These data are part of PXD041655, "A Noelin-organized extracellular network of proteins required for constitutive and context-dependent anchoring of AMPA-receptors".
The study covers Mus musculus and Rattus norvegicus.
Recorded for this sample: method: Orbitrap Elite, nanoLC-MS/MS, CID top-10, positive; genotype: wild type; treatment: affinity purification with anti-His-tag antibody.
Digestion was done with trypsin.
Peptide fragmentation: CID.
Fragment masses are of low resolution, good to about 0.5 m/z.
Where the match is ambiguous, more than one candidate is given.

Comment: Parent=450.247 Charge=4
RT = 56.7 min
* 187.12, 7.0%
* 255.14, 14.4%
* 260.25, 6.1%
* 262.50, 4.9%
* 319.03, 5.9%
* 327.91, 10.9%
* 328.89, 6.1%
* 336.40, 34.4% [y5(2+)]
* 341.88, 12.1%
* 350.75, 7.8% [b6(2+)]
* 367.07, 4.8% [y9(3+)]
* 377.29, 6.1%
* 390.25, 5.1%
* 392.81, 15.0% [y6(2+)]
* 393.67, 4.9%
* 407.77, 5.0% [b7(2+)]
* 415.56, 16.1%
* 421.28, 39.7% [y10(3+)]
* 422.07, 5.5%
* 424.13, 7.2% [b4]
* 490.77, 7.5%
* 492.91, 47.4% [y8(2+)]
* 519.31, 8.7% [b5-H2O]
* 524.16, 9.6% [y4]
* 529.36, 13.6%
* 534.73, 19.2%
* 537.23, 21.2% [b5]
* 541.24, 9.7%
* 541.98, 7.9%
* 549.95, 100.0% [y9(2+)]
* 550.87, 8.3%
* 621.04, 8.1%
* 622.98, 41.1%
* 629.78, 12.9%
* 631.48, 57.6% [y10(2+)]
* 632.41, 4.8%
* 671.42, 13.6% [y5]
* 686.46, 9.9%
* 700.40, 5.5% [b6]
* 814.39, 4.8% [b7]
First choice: GHQTLYNVTLFHVIR
ID confidence: near certain, 99%
Elemental formula: C83H128N24O21; Theoretical neutral mass: 1796.9686 Da; Matched intensity: 61%; Bonds covered: 7 of 14; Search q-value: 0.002